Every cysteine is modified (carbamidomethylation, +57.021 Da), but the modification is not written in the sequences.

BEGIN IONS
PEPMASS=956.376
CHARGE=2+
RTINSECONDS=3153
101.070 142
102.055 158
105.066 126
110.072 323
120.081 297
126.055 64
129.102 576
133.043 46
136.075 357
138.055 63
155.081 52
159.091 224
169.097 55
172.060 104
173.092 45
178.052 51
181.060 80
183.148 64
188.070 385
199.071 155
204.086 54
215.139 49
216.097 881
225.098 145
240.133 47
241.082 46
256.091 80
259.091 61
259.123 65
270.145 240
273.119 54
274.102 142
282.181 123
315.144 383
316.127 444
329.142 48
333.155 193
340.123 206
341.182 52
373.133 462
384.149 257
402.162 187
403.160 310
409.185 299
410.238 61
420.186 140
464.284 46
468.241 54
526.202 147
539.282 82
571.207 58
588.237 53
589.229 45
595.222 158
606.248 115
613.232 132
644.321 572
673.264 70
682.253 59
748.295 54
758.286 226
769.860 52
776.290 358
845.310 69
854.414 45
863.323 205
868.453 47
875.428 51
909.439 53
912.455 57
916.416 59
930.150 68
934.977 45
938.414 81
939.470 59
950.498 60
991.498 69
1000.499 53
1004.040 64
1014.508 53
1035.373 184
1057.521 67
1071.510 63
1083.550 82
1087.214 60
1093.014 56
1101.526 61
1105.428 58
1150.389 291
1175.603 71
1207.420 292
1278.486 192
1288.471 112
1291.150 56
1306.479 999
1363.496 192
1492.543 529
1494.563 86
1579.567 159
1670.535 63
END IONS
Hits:
* HSDWSYSGDDGVGESQW - 0.99
Formula: C82H106N22O32; Calculated mass: 1910.7343 Da; Cleavages seen: 13 of 16; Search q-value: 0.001; Precursor neutral mass: 1910.737 Da
Peaks accounted for: {"immonium Q": 101.070, "immonium E": 102.055, "immonium H": 110.072, "immonium Y": 136.075, "immonium W": 159.091, "internal-SQ": 216.097, "b2": 225.098, "internal-GES-H2O": 256.091, "internal-GES": 274.102, "y2-H2O": 315.144, "y2-NH3": 316.127, "internal-DGVG": 329.142, "y2": 333.155, "b3": 340.123, "internal-GESQ": 402.162, "y3-NH3": 403.160, "y3": 420.186, "b4": 526.202, "y5-H2O": 588.237, "y5-NH3": 589.229, "b5-H2O": 595.222, "y5": 606.248, "b5": 613.232, "b13-H2O++": 673.264, "b13++": 682.253, "a6": 748.295, "b6-H2O": 758.286, "b6": 776.290, "b7-H2O": 845.310, "b7": 863.323, "b9": 1035.373, "b10": 1150.389, "b11": 1207.420, "a12": 1278.486, "b12-H2O": 1288.471, "b12": 1306.479, "b13": 1363.496, "b14": 1492.543, "b15": 1579.567}

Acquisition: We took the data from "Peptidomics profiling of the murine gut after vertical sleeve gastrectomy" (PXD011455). Species sampled: Mus musculus. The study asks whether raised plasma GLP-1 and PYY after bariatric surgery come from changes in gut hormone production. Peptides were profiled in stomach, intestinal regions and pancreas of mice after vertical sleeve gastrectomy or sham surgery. Recorded for this sample: extract: 80% acetonitrile supernatant, HLB solid phase extraction, reduced and alkylated peptides. Was there a digestion step? No, the peptides were measured without protease treatment. Spectra were acquired on Q Exactive.